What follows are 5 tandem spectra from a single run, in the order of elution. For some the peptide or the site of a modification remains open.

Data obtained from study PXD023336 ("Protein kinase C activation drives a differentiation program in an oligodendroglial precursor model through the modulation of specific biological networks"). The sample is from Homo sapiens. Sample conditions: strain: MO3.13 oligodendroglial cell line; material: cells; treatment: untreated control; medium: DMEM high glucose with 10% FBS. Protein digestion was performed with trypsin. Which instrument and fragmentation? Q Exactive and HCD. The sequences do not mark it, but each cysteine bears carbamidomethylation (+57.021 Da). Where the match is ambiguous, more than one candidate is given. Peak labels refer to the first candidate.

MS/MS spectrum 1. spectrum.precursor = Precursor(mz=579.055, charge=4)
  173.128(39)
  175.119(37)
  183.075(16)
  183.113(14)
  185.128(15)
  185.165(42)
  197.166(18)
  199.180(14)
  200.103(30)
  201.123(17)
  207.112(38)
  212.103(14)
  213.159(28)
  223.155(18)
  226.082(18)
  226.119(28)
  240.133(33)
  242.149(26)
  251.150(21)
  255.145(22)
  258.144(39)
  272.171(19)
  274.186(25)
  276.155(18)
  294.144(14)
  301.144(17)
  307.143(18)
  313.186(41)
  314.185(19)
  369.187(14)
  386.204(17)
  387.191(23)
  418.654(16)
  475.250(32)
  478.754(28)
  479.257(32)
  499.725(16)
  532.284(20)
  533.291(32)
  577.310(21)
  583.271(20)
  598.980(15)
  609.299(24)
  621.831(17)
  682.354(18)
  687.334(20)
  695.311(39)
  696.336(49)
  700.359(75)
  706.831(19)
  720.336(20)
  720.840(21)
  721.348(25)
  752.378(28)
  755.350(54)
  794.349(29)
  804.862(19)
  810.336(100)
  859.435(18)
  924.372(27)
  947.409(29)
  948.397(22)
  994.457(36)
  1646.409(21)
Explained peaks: none
Candidate sequences: not identified
Observed mass: 2312.191 Da

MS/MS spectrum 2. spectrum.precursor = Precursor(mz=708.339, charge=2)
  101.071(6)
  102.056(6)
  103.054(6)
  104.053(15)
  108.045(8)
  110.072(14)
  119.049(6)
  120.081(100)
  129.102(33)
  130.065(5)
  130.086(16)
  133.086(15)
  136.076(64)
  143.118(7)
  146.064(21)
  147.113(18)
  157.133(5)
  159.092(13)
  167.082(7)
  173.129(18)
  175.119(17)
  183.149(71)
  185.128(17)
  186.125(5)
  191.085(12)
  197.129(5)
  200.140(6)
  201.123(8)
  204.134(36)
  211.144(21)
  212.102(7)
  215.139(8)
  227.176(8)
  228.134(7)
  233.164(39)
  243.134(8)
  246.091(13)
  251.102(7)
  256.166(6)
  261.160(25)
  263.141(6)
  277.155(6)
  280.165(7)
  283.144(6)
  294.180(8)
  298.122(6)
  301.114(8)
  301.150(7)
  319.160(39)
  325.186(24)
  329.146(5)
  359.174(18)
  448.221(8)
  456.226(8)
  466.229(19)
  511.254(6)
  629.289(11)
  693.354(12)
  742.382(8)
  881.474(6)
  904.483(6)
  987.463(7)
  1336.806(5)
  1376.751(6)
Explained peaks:
mz,ion
147.11,y1 +K
204.13,y2 +G
319.16,y3 +N[+0.9840]
466.23,y4 +F
629.29,y5 +Y
742.38,y6 +L
987.46,y8 +NM
129.10,y1-H2O
130.09,y1-NH3
186.13,y2-H2O
301.15,y3-H2O
448.22,y4-H2O
298.12,b3-H2O
191.09,a2
325.19,internal PIN
359.17,internal INM
456.23,internal PINM
104.05,Imm-M
120.08,Imm-F
136.08,Imm-Y
Candidate sequences: {"MSPINMLYFN[+0.9840]GK": "near certain"}
Modifications: deamidation on N10; Share of listed intensity explained: 48%; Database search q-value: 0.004; Protein match: Growth/differentiation factor 8 (MSTN, O14793); Organism: Homo sapiens; Observed mass: 1414.663 Da

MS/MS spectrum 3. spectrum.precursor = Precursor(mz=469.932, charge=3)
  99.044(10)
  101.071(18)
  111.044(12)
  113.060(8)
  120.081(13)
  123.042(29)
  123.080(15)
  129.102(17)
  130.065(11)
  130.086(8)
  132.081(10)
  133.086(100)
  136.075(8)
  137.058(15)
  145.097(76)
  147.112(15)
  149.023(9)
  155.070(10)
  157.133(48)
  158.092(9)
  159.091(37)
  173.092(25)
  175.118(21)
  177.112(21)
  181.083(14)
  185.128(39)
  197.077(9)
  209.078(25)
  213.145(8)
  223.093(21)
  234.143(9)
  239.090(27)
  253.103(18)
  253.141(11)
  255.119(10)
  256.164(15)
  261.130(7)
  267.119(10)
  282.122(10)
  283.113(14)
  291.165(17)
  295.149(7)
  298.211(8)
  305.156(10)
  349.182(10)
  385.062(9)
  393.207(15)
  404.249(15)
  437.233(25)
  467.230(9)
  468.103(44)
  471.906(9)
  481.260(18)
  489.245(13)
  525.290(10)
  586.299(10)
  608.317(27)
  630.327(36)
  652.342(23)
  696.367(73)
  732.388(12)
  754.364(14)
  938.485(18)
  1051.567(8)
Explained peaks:
mz,ion
147.11,y1 +K
234.14,y2 +S
291.17,y3 +G
404.25,y4 +L
754.36,y7 +AQE[+21.9819]
938.49,y9 +AI
1051.57,y10 +L
173.09,b2 +TA
129.10,y1-H2O
130.09,y1-NH3
145.10,a2
101.07,Imm-Q
Candidate sequences: {"TALALAIAQELGSK with a sodium ion in place of a proton (+21.982 Da); the site is not settled": "likely"}
Observed mass: 1406.774 Da

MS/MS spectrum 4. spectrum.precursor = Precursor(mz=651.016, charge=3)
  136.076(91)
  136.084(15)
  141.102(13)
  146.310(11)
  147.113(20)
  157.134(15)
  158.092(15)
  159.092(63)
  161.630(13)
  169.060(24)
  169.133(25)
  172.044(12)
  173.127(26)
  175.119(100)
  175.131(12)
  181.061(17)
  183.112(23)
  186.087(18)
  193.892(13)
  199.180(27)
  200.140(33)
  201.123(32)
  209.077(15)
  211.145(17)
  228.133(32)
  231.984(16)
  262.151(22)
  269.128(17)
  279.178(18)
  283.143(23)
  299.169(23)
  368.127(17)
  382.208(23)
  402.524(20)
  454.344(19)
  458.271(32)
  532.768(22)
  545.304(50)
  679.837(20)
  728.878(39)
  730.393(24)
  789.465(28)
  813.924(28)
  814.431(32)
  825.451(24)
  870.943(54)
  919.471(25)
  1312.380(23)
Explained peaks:
mz,ion
175.12,y1 +R
262.15,y2 +S
458.27,y4 +PV
545.30,y5 +S
728.88,y13(2+)
813.92,y15(2+) +GL
870.94,y16(2+) +N
919.47,y17(2+) +P
211.15,b2 +LP
382.21,b4 +NG
158.09,y1-NH3
136.08,Imm-Y
814.43,y15(2+) isotope
Candidate sequences: {"LPNGLVIASLENYSPVSR + a sodium ion in place of a proton (+21.982 Da) (site open)": "very likely"}
Protein match: Cytochrome b-c1 complex subunit 2, mitochondrial (UQCRC2, P22695); Organism: Homo sapiens; Observed mass: 1950.026 Da

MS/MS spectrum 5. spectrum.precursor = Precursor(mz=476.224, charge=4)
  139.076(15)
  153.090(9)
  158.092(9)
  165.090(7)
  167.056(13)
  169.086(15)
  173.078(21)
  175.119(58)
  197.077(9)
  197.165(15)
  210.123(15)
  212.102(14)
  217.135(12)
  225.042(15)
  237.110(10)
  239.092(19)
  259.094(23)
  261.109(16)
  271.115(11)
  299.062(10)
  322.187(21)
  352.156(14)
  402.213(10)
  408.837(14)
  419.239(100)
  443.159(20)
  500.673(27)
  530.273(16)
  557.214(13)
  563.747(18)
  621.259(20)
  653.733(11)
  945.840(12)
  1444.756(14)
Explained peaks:
mz,ion
175.12,y1 +R
322.19,y2 +F
419.24,y3 +P
210.12,y3(2+)
352.16,b6(2+)
563.75,b9(2+) +FFE
621.26,b10(2+) +D
158.09,y1-NH3
402.21,y3-NH3
530.27,y4-H2O
212.10,internal PN
Candidate sequences: {"KIPNPDFFEDLEPFR, carrying a calcium ion in place of two protons (+37.947 Da) at an undetermined site": "toss-up"}
Observed mass: 1900.867 Da